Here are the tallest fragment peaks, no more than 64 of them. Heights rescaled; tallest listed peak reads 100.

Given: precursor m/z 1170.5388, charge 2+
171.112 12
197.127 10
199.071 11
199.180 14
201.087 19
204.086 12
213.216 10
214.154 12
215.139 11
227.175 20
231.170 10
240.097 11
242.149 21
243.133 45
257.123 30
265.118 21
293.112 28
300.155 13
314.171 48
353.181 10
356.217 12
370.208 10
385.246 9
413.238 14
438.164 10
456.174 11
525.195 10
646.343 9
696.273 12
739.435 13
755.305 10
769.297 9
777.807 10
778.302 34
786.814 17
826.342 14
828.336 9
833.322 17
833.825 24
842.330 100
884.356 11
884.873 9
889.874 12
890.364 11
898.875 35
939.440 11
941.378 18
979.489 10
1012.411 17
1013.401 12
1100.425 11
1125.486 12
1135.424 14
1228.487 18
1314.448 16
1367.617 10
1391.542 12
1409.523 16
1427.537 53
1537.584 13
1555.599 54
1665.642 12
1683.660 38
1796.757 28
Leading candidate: EYYSEADASHC(+58.01)IQQILEAVL
Posterior probability: 90%
Mods: carboxymethylation on C11
Calculated mass: 2339.0627 Da
Matched intensity: 71%
Backbone bonds with an ion: 8 of 19
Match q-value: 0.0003
Neutral mass: 2339.063 Da
Peak labels:
* 171.112 = internal AV
* 199.180 = internal IL-CO
* 201.087 = internal EA
* 214.154 = internal IQ-CO
* 215.139 = internal LE-CO
* 227.175 = internal IL
* 231.170 = y2
* 242.149 = internal IQ
* 243.133 = internal LE
* 257.123 = internal QQ
* 265.118 = a2
* 293.112 = b2
* 300.155 = internal EAV
* 314.171 = internal LEA
* 356.217 = internal ILE
* 370.208 = internal IQQ
* 413.238 = y4-H2O
* 438.164 = b3-H2O
* 456.174 = b3
* 525.195 = b4-H2O
* 769.297 = b13-H2O²⁺
* 778.302 = b13²⁺
* 833.322 = b14-H2O²⁺
* 833.825 = b14-NH3²⁺
* 842.330 = b14²⁺
* 889.874 = b15-H2O²⁺
* 890.364 = b15-NH3²⁺
* 898.875 = b15²⁺
* 1135.424 = b10-H2O
* 1314.448 = b11
* 1409.523 = b12-H2O
* 1427.537 = b12
* 1537.584 = b13-H2O
* 1555.599 = b13
* 1665.642 = b14-H2O
* 1683.660 = b14

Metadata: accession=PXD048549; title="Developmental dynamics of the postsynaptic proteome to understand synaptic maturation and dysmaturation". The study covers Callithrix jacchus and Mus musculus. Sample details: health: normal; time: adult; extract: postsynaptic density fraction. Peptides were generated by digestion with trypsin. Instrument used: Q Exactive HF-X. Fragmentation used: HCD.